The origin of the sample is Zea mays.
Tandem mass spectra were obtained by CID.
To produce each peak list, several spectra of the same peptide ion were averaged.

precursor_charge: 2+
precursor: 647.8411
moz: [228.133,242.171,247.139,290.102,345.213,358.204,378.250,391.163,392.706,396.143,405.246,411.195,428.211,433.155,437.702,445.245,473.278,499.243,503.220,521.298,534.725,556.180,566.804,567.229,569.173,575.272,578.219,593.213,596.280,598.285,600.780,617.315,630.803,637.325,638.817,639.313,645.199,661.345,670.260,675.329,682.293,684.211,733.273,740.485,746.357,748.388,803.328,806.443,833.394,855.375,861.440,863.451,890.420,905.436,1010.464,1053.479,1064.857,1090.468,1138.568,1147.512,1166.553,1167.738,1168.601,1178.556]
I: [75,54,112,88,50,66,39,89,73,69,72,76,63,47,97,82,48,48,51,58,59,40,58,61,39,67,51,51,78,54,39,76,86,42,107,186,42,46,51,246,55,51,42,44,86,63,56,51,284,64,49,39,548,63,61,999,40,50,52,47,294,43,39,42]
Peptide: KIYGSATEGVNR
How sure: 99%
Modifications: none; Explained intensity: 51%
Ions assigned: 405.246 is b3 | 428.211 is y4-17 | 445.245 is y4 | 575.272 is y11-17(2+) | 638.817 is prec-18(2+) | 639.313 is prec-17(2+) | 675.329 is y6 | 746.357 is y7 | 833.394 is y8 | 890.420 is y9 | 1053.479 is y10 | 1166.553 is y11